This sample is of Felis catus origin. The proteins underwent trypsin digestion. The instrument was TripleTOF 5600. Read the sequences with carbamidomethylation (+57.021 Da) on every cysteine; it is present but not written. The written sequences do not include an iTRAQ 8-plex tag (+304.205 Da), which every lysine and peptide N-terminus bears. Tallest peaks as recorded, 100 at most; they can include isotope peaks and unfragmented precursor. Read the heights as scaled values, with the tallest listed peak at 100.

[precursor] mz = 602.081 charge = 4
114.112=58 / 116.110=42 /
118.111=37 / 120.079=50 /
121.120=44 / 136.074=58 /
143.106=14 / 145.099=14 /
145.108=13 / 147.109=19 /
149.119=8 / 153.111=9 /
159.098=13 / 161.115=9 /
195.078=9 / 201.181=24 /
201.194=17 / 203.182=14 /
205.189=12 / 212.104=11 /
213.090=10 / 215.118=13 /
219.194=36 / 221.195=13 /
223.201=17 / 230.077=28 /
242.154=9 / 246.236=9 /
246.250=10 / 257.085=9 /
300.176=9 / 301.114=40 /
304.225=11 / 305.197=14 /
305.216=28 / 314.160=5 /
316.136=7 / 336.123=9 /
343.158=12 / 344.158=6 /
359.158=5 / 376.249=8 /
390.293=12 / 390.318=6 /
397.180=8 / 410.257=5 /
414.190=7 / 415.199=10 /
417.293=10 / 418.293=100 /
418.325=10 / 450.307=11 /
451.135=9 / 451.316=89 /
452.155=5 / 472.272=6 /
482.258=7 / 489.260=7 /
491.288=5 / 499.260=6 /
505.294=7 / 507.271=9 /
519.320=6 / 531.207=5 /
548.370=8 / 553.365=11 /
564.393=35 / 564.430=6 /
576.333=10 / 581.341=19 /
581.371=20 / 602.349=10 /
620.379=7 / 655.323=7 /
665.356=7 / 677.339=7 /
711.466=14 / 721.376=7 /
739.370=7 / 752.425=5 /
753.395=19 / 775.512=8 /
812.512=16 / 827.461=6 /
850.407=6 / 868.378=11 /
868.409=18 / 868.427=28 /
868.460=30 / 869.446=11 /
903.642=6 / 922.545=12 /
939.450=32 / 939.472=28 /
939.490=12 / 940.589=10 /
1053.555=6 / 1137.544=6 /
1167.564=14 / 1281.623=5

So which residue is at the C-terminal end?
K, that is, lysine.

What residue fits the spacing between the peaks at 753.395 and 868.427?
A gap of 115.032 fits aspartate (D), residue mass 115.027.

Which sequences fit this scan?
LYGDDALDNALQTFIK - almost certain

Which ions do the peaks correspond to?
mz,ion
114.112,tag reporter
116.110,tag reporter
118.111,tag reporter
121.120,tag reporter
136.074,Imm-Y
301.114,int(DNA)
343.158,int(LDN)
390.293,a1
418.293,b1
451.316,y1
553.365,a2
564.393,y2
581.371,b2
620.379,b3-18
711.466,y3
753.395,b4
812.512,y4
850.407,b5-18
868.427,b5
922.545,y5-18
939.472,b6
940.589,y5
1167.564,b8
1281.623,b9

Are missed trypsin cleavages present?
No, none.